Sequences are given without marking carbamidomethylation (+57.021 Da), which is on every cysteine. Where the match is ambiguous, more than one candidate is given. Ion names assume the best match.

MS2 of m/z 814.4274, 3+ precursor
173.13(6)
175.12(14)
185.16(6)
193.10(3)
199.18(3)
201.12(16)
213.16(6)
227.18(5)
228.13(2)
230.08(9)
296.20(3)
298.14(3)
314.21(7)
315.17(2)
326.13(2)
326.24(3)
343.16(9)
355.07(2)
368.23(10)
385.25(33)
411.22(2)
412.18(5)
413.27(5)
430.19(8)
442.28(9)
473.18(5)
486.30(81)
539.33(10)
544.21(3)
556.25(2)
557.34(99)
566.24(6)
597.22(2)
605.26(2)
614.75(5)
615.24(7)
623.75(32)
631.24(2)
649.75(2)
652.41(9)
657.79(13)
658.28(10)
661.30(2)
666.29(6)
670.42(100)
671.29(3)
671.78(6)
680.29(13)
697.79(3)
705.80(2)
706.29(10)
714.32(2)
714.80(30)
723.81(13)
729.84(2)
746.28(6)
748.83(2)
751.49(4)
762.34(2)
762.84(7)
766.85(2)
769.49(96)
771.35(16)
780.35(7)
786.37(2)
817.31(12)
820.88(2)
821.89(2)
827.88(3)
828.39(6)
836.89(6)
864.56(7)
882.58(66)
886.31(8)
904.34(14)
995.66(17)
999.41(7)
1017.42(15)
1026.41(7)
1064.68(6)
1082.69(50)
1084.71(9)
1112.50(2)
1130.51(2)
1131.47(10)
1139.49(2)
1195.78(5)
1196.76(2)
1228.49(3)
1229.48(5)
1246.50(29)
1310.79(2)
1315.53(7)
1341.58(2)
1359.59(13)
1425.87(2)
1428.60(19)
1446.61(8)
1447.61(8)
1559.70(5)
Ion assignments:
ion	m/z
y6	670.42
y5	557.34
y7	769.49
y4	486.30
y8	882.58
y10	1082.69
y3	385.25
b12++	623.75
b14-H2O++	714.80
b12	1246.50
b14-H2O	1428.60
y9	995.66
b15-H2O++	771.35
int(SL)	201.12
b10	1017.42
b9	904.34
y1	175.12
b13	1359.59
b14++	723.81
b13++	680.29
b8	817.31
y5-H2O	539.33
y3-NH3	368.23
b11	1131.47
y6-H2O	652.41
int(ND)	230.08
int(LND)	343.16
int(SLND)	430.19
b14 isotope	1447.61
b14	1446.61
b15++	780.35
int(ISI)	314.21
b10-H2O	999.41
y8-H2O	864.56
b12-NH3++	615.24
b16-NH3++	828.39
int(SL-CO)	173.13
y10-H2O	1064.68
int(LV-CO)	185.16
b11++	566.24
b16++	836.89
b7	746.28
b13-NH3++	671.78
int(LV)	213.16
b4	473.18
y11	1195.78
b12-NH3	1229.48
b15	1559.70
b12-H2O++	614.75
int(IL)	227.18
int(SILV)	413.27
y7-H2O	751.49
a2	193.10
int(IL-CO)	199.18
int(ISI-H2O)	296.20
int(ILV)	326.24
b5	544.21
b13-H2O++	671.29
b12-H2O	1228.49
b16-H2O++	827.88
y12	1310.79
b6	631.24
int(LN)	228.13
b13-H2O	1341.58
int(SLN)	315.17
Candidate peptides: {"GYN[Deamidated]HASDASLNDISILVLATPIR": 0.95}
Elemental formula: C107H173N29O36 | Share of listed intensity explained: 88% | Protein's organism: Nezara viridula | Observed mass: 2440.260 Da | Stretches of unproven order: G1-H4, P21-I22

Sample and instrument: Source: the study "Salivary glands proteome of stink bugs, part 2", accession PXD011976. Species: Nezara viridula. The sample: material: salivary glands; sex and stage: mature female; extract: soluble protein extract, trypsin digest. For digestion, trypsin was used. Instrument = Q Exactive Plus.